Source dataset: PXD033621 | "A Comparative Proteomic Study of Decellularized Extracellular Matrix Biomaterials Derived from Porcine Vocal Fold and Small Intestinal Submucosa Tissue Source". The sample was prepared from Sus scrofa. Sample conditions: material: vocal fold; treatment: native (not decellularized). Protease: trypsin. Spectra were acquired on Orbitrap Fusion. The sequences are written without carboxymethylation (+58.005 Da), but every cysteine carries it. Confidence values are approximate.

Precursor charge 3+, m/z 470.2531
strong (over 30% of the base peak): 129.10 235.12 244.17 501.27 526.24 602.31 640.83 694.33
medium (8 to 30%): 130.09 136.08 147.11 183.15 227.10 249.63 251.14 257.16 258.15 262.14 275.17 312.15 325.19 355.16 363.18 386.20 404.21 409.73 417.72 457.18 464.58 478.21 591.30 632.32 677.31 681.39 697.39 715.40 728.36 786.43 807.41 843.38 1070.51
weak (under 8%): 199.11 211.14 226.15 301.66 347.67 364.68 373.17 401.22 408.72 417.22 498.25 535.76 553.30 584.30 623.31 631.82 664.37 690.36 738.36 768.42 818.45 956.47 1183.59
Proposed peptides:
1. KPLNIDHLSEDK	firm
Modified residues: none | Molecular formula: C61H101N17O21 | Intensity explained: 34% | Bond coverage: 10 of 11 | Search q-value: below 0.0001 | Protein match: Troponin T, fast skeletal muscle (TNNT3, Q75NG9) | Taxon: Sus scrofa | Precursor neutral mass: 1407.737 Da | Order not shown by the fragments: S9-E10
What each peak is:
mz,ion
640.83,y11++
129.10,y1-H2O+
478.21,y4+
1070.51,y9+
262.14,y2+
275.17,b5-NH3++
591.30,y5+
147.11,y1+
843.38,y7+
130.09,y1-NH3+
464.58,precursor-NH3+++
325.19,PLN internal
728.36,y6+
681.39,b6+
632.32,b11++ isotope
409.73,b7++
631.82,b11++
535.76,y9++
956.47,y8+
818.45,b7+
664.37,b6-NH3+
364.68,y6++
553.30,PLNID internal
690.36,PLNIDH internal
226.15,b2+
401.22,b7-NH3++
623.31,b11-NH3++
373.17,y3-H2O+
1183.59,y10+
Probable co-eluting peptide: PHQYPALTPEQK/3 at m/z 470.25, with b2+ 235.12, b3+ 363.18, y3+ 404.21, y4+ 501.27, b4+ 526.24, y5+ 602.31, b6+ 694.33, y6+ 715.40, y7+ 786.43, b7+ 807.41